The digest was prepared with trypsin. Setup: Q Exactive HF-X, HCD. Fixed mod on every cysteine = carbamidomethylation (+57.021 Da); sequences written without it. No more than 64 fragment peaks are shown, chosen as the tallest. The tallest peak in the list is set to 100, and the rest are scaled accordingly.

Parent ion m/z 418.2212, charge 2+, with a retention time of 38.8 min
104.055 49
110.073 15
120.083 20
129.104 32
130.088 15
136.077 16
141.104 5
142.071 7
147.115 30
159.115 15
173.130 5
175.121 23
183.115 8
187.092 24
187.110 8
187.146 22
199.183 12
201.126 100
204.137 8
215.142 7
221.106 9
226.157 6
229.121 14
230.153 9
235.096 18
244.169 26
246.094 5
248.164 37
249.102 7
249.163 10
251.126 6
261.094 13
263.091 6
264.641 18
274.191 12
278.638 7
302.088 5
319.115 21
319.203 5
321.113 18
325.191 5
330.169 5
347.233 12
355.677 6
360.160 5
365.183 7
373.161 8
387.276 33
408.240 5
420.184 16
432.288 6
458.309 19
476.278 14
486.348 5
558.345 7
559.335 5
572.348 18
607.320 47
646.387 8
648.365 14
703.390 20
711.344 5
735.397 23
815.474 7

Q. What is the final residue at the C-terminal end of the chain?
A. Residue: lysine (K).

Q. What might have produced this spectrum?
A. DLMEVTK 98%

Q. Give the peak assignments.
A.
M immonium: 104.055
y1-H2O: 129.104
y1-NH3: 130.088
y1: 147.115
a2: 201.126
b2: 229.121
y2-H2O: 230.153
y2: 248.164
int EVT: 330.169
y3: 347.233
b3: 360.160
y4: 476.278
y5: 607.320